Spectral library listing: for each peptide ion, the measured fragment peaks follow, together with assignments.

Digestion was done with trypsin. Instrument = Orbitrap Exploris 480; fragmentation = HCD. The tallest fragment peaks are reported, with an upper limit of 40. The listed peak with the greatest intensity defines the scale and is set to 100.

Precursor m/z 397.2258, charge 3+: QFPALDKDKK
101.072	5	a1
120.081	23	immonium F
129.103	22	y1-H2O
130.087	7	y1-NH3
141.103	8	?
147.114	11	y1
157.134	57	?
169.098	10	?
175.120	7	?
185.129	26	?
186.092	6	?
230.130	11	?
231.114	34	?
244.131	5	?
248.141	6	a2
256.167	5	?
258.124	9	b2-H2O
275.209	15	y2
297.122	5	?
298.124	14	?
305.516	12	y8 3+
305.855	4	?
338.186	5	?
391.221	11	precursor-H2O 3+
409.244	7	y7 2+
426.216	11	b4-H2O
448.766	6	y8-H2O 2+
457.771	34	y8 2+
466.242	8	?
491.284	13	?
518.330	5	y4
537.280	26	?
539.299	5	b5-H2O
547.827	16	?
608.318	100	?
622.322	5	?
633.361	10	y5
640.334	6	internal-PALDKD
746.449	9	y6
817.477	12	y7
Conf.: high, 99%